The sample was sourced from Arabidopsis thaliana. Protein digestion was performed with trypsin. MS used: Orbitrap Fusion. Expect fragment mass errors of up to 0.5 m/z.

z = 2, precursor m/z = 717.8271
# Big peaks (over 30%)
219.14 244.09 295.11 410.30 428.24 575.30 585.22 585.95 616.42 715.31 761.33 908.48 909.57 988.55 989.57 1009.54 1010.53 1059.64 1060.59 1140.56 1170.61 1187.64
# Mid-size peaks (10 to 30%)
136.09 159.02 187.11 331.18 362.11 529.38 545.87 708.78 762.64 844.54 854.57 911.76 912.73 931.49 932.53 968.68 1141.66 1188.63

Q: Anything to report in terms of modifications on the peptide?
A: Modified: yes (oxidation on M1 and oxidation on M2).

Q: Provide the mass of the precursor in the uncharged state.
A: (m/z − 1.00728) × 2 = 1433.640 Da.

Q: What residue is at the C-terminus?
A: Lysine (K).

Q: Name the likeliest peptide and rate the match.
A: M(ox)M(ox)MTFSVFPSPK
Match probability: 0.98
Not ruled out: none close

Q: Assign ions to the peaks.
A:
* 244.09 = y2
* 331.18 = y3
* 428.24 = y4
* 575.30 = y5
* 761.33 = y7
* 908.48 = y8
* 1009.54 = y9
* 1140.56 = y10
* 295.11 = b2
* 708.78 = precursor-H2O^2
* 909.57 = y8 13C
* 1010.53 = y9 13C
* 1141.66 = y10 13C